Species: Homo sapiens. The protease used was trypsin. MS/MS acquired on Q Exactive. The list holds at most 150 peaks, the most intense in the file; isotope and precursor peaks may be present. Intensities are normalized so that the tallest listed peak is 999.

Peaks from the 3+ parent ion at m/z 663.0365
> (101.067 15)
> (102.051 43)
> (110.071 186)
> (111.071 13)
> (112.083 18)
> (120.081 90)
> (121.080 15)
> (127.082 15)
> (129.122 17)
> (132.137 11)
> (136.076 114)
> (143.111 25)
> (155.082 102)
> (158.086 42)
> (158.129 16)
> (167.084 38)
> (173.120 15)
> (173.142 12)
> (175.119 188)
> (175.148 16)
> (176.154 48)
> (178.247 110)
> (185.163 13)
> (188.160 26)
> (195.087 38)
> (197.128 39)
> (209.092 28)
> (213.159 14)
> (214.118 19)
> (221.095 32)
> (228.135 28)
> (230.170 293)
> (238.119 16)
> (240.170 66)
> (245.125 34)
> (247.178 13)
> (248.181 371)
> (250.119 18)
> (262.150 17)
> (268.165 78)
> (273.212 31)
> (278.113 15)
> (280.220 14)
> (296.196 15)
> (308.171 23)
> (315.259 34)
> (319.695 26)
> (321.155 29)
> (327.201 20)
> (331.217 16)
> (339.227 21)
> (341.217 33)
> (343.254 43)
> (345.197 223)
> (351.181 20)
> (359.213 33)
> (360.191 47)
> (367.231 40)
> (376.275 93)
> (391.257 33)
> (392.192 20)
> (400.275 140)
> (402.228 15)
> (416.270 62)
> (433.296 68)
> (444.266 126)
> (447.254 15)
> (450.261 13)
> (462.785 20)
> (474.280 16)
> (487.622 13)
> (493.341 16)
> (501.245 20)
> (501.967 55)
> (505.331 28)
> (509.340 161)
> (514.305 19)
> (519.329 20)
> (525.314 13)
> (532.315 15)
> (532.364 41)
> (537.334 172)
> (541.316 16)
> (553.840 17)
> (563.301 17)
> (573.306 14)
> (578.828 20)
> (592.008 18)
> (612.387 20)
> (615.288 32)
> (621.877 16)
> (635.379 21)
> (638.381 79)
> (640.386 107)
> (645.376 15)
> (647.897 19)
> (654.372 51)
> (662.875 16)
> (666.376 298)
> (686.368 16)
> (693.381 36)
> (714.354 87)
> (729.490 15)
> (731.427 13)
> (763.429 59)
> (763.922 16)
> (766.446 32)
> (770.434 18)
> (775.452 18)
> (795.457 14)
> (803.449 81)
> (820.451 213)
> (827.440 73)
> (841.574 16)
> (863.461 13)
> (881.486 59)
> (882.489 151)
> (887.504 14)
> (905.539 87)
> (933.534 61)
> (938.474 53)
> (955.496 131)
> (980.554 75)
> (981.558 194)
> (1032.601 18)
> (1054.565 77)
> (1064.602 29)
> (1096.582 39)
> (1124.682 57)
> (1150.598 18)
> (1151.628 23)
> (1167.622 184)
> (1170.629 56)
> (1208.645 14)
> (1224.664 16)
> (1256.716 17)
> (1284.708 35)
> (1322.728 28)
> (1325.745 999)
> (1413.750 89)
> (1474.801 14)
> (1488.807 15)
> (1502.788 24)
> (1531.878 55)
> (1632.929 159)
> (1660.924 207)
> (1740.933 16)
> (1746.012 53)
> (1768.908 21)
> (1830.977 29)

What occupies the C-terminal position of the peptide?
That is arginine (R).

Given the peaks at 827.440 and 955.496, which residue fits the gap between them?
For a gap of 128.056, the match is glutamine (Q), with residue mass 128.059.

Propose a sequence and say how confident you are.
[+229.1629]-LGHEPGLVQLVNYYR
Confidence: secure
Runners-up: n/a

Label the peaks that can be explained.
110.07 (immonium H); 136.08 (immonium Y); 175.12 (y1); 230.17 (intact tag); 268.17 (internal PGL); 315.26 (a1); 321.16 (y2-NH3); 327.20 (internal LVN); 341.22 (internal LVQ); 343.25 (b1); 367.23 (internal PGLV); 400.28 (b2); 501.25 (y3); 509.34 (a3); 537.33 (b3); 615.29 (y4); 638.38 (a4); 666.38 (b4); 714.35 (y5); 763.43 (b5); 820.45 (b6); 827.44 (y6); 905.54 (a7); 933.53 (b7); 938.47 (y7-NH3); 955.50 (y7); 1032.60 (b8); 1054.57 (y8); 1224.66 (y10); 1256.72 (b10-NH3)

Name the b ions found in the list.
b1, b2, b3, b4, b5, b6, b7 and b8.

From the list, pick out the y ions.
y1, y3, y4, y5, y6, y7, y8 and y10.

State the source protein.
Tubulin--tyrosine ligase (TTL, Q8NG68), residues 52 to 66.